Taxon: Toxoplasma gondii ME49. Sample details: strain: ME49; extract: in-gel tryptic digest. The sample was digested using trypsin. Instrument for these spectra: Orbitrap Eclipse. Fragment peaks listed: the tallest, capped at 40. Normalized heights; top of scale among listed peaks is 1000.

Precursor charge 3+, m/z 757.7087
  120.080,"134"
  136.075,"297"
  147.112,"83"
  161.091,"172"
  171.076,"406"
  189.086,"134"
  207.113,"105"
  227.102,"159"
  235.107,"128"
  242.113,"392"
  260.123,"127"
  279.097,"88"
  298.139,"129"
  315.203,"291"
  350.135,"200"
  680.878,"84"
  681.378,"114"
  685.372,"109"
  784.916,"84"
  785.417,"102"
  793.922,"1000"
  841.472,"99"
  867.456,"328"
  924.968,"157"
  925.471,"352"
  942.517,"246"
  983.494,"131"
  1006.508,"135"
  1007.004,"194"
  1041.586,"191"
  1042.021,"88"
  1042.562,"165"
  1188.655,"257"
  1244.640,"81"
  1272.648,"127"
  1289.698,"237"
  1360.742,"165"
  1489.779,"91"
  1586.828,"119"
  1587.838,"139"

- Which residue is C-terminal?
  Lysine, symbol K.

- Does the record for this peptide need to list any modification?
  Yes, it carries carbamidomethylation on C16.

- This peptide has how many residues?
  Peptide length = 20 residues.

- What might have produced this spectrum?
  1) TSAYDFPEATFVTRPC[+57.0215]LPAK (prob. 99%)

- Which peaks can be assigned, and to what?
  793.922 y14^2+, 171.076 b2-H2O, 242.113 b3-H2O, 867.456 y15^2+, 136.075 imm. Y, 315.203 y3, 1188.655 y10, 942.517 y8, 1289.698 y11, 350.135 int(AYD), 1007.004 y17^2+ isotope, 1041.586 y9, 161.091 a2, 1360.742 y12, 227.102 int(PE), 924.968 y16^2+, 1587.838 y14 isotope, 1006.508 y17^2+, 120.080 imm. F, 189.086 b2, 298.139 int(PEA), 235.107 int(AY), 260.123 b3, 1586.828 y14, 681.378 y12^2+ isotope, 685.372 y6, 207.113 int(AY-CO), 785.417 y14-NH3^2+, 841.472 y7, 1489.779 y13, 279.097 int(YD), 1042.021 y18^2+, 680.878 y12^2+, 784.916 y14-H2O^2+, 147.112 y1

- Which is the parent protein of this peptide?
  Doublecortin domain-containing protein (TGME49_256030, A0A125YHL5), residues 45 to 64.